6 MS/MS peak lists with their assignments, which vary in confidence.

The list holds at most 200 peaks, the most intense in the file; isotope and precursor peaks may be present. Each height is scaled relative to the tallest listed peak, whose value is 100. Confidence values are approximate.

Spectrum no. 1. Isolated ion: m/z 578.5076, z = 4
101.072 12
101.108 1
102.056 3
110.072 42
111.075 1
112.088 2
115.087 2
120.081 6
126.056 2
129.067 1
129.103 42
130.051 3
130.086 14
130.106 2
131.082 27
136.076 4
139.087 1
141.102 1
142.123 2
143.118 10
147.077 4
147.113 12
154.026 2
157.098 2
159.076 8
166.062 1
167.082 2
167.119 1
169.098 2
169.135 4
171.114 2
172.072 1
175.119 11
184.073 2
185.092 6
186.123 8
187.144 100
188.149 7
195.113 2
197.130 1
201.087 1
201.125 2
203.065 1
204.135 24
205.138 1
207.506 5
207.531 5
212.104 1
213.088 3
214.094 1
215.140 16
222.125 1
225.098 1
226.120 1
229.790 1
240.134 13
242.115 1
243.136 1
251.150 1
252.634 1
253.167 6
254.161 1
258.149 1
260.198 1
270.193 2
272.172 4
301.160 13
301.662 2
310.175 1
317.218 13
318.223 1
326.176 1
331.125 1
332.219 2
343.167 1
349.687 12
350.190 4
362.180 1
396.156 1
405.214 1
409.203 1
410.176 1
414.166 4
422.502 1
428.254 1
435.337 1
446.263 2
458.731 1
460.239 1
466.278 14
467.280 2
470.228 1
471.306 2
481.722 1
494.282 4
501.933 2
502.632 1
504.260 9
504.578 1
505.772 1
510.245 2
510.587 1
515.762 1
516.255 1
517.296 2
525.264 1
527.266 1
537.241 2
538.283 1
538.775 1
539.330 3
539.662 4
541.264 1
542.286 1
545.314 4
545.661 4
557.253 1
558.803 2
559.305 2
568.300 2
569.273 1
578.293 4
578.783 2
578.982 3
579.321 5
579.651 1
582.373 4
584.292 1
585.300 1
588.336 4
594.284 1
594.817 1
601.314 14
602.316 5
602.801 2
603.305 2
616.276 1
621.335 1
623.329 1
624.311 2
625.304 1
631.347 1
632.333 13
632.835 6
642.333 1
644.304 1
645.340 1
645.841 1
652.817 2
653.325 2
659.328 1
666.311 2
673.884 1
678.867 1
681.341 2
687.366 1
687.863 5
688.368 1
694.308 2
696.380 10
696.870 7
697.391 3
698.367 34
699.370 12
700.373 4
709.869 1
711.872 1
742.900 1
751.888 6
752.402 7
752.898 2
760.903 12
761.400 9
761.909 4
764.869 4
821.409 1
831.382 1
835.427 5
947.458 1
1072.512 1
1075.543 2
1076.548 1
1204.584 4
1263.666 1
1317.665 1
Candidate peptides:
1) SAT(+79.97)TNDIHSGHQFHPPPMTR, 0.50
2) SATT(+79.97)NDIHSGHQFHPPPMTR, 0.35
3) S(+79.97)ATTNDIHSGHQFHPPPMTR, 0.05
4) SATTNDIHS(+79.97)GHQFHPPPMTR, 0.05
Localization is not certain.
Measured neutral mass: 2310.001 Da
Marked peaks under the best match: y1 = 175.119, y4 = 504.260, y4^2+ = 252.634, y5 = 601.314, y5^2+ = 301.160, y6 = 698.367, y6^2+ = 349.687, y7 = 835.427, y10^2+ = 624.311, y11^2+ = 652.817, y13^2+ = 764.869, y13^3+ = 510.245, y14^2+ = 821.409, b2 = 159.076, y5-NH3 = 584.292, y6-NH3 = 681.341, y11-NH3^2+ = 644.304, b3-H3PO4 = 242.115, b12-H3PO4^2+ = 616.276, a2 = 131.082, internal TND = 331.125, internal SGHQ = 410.176, imm(Q) = 101.072, imm(H) = 110.072, imm(R-NH3) = 112.088, imm(F) = 120.081, imm(H) M+1 = 111.075, y5^2+ M+1 = 301.662, y6^2+ M+1 = 350.190, y5-NH3 M+1 = 585.300, y5 M+1 = 602.316, y6 M+1 = 699.370, y6 M+2 = 700.373

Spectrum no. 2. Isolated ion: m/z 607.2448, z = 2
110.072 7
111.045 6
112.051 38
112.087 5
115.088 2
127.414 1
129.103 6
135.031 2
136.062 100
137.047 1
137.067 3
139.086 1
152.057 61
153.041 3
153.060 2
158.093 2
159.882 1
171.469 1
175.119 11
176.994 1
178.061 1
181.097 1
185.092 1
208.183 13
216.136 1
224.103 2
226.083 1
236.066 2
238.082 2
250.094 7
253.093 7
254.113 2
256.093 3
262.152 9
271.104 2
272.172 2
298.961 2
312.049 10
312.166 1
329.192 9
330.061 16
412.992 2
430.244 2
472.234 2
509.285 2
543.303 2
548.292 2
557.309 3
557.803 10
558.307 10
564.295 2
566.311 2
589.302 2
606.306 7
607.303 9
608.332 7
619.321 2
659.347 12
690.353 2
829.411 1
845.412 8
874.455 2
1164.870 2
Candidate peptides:
1) NS(+79.97)SGETGATPGR, 0.60
2) NSS(+79.97)GETGATPGR, 0.30
Localization is not certain.
Measured neutral mass: 1212.475 Da
Marked peaks under the best match: y1 = 175.119, y3 = 329.192, y4 = 430.244, y7 = 659.347, y9 = 845.412, y1-NH3 = 158.093, y3-NH3 = 312.166, b3-H3PO4 = 271.104, imm(R-NH3) = 112.087

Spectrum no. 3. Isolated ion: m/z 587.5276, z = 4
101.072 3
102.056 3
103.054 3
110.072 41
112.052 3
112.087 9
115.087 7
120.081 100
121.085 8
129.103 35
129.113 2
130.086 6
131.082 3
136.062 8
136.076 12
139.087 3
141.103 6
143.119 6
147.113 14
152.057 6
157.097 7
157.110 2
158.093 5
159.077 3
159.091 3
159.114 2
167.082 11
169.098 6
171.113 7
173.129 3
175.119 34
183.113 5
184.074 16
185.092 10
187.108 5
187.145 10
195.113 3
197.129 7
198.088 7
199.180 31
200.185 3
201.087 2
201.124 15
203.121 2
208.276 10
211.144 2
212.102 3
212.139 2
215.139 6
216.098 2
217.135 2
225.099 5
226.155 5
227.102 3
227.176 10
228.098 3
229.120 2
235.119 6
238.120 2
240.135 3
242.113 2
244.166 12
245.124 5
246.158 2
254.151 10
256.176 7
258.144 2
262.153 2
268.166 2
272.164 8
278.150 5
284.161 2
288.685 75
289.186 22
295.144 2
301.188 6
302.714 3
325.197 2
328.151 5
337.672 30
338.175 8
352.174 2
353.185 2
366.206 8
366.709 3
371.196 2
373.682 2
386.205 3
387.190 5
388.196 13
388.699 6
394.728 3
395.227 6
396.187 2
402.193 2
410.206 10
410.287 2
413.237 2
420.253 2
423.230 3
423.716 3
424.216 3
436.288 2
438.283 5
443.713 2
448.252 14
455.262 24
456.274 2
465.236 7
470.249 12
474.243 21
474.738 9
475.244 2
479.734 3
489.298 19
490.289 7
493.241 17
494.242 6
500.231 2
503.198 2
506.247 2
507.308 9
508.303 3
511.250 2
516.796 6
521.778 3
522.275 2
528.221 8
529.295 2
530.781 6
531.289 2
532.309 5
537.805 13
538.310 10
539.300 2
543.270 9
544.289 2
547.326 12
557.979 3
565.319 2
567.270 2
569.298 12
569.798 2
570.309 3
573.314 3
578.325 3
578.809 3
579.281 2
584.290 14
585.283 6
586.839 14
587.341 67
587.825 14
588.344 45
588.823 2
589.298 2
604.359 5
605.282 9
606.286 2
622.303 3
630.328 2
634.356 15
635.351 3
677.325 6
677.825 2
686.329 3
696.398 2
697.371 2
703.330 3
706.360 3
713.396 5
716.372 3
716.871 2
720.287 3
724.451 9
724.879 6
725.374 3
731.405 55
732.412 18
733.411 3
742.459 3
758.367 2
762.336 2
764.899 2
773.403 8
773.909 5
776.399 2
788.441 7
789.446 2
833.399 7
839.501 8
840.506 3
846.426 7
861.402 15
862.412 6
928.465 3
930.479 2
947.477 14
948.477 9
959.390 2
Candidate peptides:
1) SAS(+79.97)YHPHVPPTNTFPSVSVSR, 0.55
2) S(+79.97)ASYHPHVPPTNTFPSVSVSR, 0.30
Localization is not certain.
Measured neutral mass: 2346.081 Da
Marked peaks under the best match: y1 = 175.119, y2 = 262.153, y4 = 448.252, y5 = 547.326, y6 = 634.356, y7 = 731.405, y7^2+ = 366.206, b2 = 159.077, y1-H2O = 157.110, y1-NH3 = 158.093, y2-NH3 = 245.124, y7-H2O = 713.396, y11-NH3^2+ = 589.298, b3-H3PO4 = 228.098, b5-H3PO4 = 528.221, b7-H3PO4 = 762.336, b8-H3PO4 = 861.402, b9-H3PO4^2+ = 479.734, b13-H3PO4^2+ = 686.329, a2 = 131.082, internal PSV = 284.161, internal PSVS = 371.196, internal VPPT = 395.227, internal PPTN = 410.206, internal PPTNT = 511.250, imm(H) = 110.072, imm(R-NH3) = 112.087, imm(F) = 120.081, imm(R) = 129.113, imm(Y) = 136.076, imm(F) M+1 = 121.085, y7^2+ M+1 = 366.709, y7 M+1 = 732.412, y7 M+2 = 733.411, b8-H3PO4 M+1 = 862.412

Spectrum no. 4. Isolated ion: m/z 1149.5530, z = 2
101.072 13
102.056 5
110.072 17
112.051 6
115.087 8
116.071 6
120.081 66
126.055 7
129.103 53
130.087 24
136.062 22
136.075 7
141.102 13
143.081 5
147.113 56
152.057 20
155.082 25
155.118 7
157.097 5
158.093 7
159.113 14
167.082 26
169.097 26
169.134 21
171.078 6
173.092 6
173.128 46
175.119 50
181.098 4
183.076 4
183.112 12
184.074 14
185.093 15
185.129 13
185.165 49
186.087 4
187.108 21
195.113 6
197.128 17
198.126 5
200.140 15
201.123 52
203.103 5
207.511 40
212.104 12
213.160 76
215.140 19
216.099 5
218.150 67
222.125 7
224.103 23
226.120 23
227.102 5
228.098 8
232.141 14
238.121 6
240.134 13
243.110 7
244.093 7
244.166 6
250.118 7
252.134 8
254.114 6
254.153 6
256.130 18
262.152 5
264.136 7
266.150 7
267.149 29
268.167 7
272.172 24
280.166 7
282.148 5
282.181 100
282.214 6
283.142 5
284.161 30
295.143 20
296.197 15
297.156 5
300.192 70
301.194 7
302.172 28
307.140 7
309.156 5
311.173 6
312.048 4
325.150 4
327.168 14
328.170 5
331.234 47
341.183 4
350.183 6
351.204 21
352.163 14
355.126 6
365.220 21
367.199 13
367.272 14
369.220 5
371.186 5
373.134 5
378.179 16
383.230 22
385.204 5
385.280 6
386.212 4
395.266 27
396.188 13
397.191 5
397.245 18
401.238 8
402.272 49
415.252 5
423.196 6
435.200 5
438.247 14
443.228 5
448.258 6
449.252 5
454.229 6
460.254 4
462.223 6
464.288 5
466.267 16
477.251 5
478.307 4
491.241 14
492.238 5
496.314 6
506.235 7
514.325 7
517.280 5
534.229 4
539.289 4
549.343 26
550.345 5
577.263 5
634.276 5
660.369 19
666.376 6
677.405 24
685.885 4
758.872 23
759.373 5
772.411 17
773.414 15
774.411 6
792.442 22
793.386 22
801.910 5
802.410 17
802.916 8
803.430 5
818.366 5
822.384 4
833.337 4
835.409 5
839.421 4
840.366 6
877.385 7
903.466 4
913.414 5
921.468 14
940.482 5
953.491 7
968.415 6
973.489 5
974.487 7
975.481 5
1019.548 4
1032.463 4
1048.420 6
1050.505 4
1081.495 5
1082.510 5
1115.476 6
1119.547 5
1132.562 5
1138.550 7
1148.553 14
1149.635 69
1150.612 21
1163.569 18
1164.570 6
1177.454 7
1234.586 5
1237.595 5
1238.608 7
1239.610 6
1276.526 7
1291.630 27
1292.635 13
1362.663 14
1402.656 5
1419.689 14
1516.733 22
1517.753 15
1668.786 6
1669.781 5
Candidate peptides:
1) VLSITTS(+79.97)PGAGANQEDQFALAK, 0.95
PTMs: phosphorylation on S7 | Monoisotopic mass: 2297.0941 Da | Error: -1.1 ppm | Measured neutral mass: 2297.091 Da | Residues whose order the peaks leave open: V1-L2, I4-T5, T6-S7, G11-A12, N13-Q14, E15-D16
Marked peaks: y1 = 147.113, y2 = 218.150, y3 = 331.234, y4 = 402.272, y5 = 549.343, y6 = 677.405, y8 = 921.468, y10 = 1163.569, y12 = 1291.630, y13 = 1362.663, y14 = 1419.689, y15 = 1516.733, y15^2+ = 758.872, b2 = 213.160, b3 = 300.192, b5 = 514.325, y1-H2O = 129.103, y1-NH3 = 130.087, y2-H2O = 200.140, y2-NH3 = 201.123, y6-NH3 = 660.369, y8-H2O = 903.466, y14-NH3 = 1402.656, y16-H3PO4^2+ = 793.386, b3-H2O = 282.181, b4-H2O = 395.266, b5-H2O = 496.314, a2 = 185.165, internal PG = 155.082, internal AN-CO = 158.093, internal TT-H2O = 185.093, internal AL = 185.129, internal AN = 186.087, internal IT-H2O = 197.128, internal TT = 203.103, internal IT = 215.140, internal DQ-CO = 216.099, internal PGA = 226.120, internal NQ = 243.110, internal DQ = 244.093, internal PGAG = 283.142, internal SIT-H2O = 284.161, internal SIT = 302.172, internal QED-H2O = 355.126, internal QED = 373.134, internal LSIT = 415.252, internal QFAL = 460.254, imm(Q) = 101.072, imm(E) = 102.056, imm(F) = 120.081, b3 M+1 = 301.194, y5 M+1 = 550.345, y15^2+ M+1 = 759.373, y10 M+1 = 1164.570, y12 M+1 = 1292.635

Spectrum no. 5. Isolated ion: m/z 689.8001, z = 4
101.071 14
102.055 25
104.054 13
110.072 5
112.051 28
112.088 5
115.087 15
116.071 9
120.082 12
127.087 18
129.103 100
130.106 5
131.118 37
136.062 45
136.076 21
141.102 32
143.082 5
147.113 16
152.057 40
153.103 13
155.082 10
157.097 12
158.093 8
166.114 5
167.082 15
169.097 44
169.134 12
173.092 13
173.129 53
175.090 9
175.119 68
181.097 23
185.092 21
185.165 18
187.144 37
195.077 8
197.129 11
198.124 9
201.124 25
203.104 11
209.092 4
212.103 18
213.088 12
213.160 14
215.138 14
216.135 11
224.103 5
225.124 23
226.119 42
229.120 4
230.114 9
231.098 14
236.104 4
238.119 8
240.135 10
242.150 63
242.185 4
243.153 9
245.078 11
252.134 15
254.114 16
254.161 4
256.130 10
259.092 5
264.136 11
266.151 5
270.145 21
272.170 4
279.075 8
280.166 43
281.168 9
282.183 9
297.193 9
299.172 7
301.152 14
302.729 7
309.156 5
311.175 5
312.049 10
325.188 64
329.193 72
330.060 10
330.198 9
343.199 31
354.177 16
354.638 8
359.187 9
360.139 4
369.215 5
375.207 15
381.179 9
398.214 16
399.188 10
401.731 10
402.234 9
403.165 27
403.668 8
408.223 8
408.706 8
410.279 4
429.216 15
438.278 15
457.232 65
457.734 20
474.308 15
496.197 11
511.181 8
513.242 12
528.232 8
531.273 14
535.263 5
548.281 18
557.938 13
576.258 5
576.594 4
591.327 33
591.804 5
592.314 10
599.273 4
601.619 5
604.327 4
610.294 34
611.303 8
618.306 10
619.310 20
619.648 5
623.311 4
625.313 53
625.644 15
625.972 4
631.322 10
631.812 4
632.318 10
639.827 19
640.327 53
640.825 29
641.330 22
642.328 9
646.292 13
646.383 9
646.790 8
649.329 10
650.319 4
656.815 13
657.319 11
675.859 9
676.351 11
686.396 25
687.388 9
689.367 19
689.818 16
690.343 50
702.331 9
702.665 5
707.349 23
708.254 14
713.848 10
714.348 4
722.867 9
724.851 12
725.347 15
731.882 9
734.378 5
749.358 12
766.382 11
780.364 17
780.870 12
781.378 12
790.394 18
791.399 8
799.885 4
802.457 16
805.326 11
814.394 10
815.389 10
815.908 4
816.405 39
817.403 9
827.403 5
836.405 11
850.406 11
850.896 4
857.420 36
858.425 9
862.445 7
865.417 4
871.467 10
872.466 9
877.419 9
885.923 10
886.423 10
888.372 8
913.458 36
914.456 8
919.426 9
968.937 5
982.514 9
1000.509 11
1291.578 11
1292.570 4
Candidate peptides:
1) LQTIPATEEASKPSGMET(+79.97)PPDS(+79.97)PGR, 0.80
Measured neutral mass: 2755.171 Da
Marked peaks: y1 = 175.119, y3 = 329.193, y4 = 496.197, y6^2+ = 354.638, y7 = 805.326, y7^2+ = 403.165, b2 = 242.150, b3 = 343.199, b17^2+ = 885.923, y1-NH3 = 158.093, y4-H3PO4 = 398.214, y5-H3PO4 = 513.242, y6-H3PO4 = 610.294, y7-H3PO4 = 707.349, y7-H3PO4^2+ = 354.177, y8-H3PO4 = 888.372, b2-NH3 = 225.124, b3-H2O = 325.188, b4-H2O = 438.278, b17-NH3^2+ = 877.419, internal PAT-H2O = 252.134, internal PAT = 270.145, internal IPA = 282.183, internal TEE = 360.139, internal PATE = 399.188, internal PATEE = 528.232, imm(Q) = 101.071, imm(E) = 102.055, imm(M) = 104.054, imm(R-NH3) = 112.088, b2 M+1 = 243.153, y3 M+1 = 330.198, y7^2+ M+1 = 403.668, y6-H3PO4 M+1 = 611.303, b17^2+ M+1 = 886.423

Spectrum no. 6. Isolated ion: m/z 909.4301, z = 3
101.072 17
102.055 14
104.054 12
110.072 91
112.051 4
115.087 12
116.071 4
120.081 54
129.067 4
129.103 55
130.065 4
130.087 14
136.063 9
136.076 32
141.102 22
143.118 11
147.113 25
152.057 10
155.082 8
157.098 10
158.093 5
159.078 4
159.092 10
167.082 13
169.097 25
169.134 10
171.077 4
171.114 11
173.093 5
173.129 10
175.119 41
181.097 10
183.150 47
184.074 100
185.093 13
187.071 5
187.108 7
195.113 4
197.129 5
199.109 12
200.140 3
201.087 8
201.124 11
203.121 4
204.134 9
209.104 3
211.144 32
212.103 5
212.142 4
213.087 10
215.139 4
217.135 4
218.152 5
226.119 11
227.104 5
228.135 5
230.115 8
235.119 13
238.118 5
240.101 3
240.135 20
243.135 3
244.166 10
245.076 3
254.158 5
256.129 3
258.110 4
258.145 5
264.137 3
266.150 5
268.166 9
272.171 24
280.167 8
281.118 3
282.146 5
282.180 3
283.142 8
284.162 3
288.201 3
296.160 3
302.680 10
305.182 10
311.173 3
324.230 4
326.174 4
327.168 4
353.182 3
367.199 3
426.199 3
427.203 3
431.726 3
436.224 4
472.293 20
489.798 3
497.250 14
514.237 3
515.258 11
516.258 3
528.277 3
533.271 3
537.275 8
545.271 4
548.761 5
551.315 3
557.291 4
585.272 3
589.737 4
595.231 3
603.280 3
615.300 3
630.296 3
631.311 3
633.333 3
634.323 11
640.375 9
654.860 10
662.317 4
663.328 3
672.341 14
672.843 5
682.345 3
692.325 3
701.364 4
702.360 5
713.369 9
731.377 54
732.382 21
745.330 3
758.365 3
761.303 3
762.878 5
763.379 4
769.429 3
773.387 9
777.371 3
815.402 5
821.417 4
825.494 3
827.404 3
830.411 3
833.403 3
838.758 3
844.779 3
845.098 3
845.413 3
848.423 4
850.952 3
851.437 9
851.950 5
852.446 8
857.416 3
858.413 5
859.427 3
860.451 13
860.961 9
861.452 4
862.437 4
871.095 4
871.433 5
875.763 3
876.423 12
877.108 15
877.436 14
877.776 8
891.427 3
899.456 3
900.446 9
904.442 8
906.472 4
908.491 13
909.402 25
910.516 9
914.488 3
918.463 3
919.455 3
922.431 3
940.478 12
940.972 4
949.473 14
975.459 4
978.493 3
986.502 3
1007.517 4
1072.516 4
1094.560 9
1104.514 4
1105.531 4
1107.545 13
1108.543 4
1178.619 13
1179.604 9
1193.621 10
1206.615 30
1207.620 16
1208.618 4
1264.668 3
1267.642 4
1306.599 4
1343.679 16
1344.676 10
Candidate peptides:
1) SRSELFAASSAVHPTT(+79.97)ATTPPTMSAK, 0.35
2) SRSELFAASSAVHPT(+79.97)TATTPPTMSAK, 0.30
3) SRSELFAASSAVHPTTATT(+79.97)PPTMSAK, 0.15
4) SRSELFAASSAVHPTTAT(+79.97)TPPTMSAK, 0.05
Localization is not certain.
Measured neutral mass: 2725.268 Da
Marked peaks under the best match: y1 = 147.113, y2 = 218.152, y3 = 305.182, y4 = 436.224, y5 = 537.275, y6 = 634.323, y7 = 731.377, b8 = 862.437, b8^2+ = 431.726, b9 = 949.473, b11 = 1107.545, b12 = 1206.615, b13 = 1343.679, b13^2+ = 672.341, y1-H2O = 129.103, y1-NH3 = 130.087, y2-H2O = 200.140, y2-NH3 = 201.124, y7-H2O = 713.369, y8-NH3 = 815.402, y10-H2O = 986.502, y19-H3PO4^2+ = 919.455, b6-H2O = 702.360, b7-H2O = 773.387, b8-NH3 = 845.413, b11-H2O^2+ = 545.271, b15-NH3^2+ = 762.878, b17-H3PO4^2+ = 848.423, a12 = 1178.619, internal AAS-H2O = 212.103, internal AAS = 230.115, internal SAV-H2O = 240.135, internal SAV = 258.145, internal TPP = 296.160, internal PPTM = 427.203, internal PPTMS = 514.237, internal PPTMSA = 585.272, imm(E) = 102.055, imm(M) = 104.054, imm(H) = 110.072, imm(F) = 120.081, b13^2+ M+1 = 672.843, y7 M+1 = 732.382, b15-NH3^2+ M+1 = 763.379, b11 M+1 = 1108.543, b12 M+1 = 1207.620, b12 M+2 = 1208.618, b13 M+1 = 1344.676

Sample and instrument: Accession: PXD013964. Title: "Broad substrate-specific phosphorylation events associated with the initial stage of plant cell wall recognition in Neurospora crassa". Sample species: Neurospora crassa. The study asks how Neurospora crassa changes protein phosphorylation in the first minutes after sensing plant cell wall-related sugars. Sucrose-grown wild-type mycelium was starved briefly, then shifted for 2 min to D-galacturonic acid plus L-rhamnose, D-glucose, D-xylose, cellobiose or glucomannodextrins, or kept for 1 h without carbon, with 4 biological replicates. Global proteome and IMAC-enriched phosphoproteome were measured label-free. Digested with trypsin. The experiment used Q Exactive as its mass spectrometer.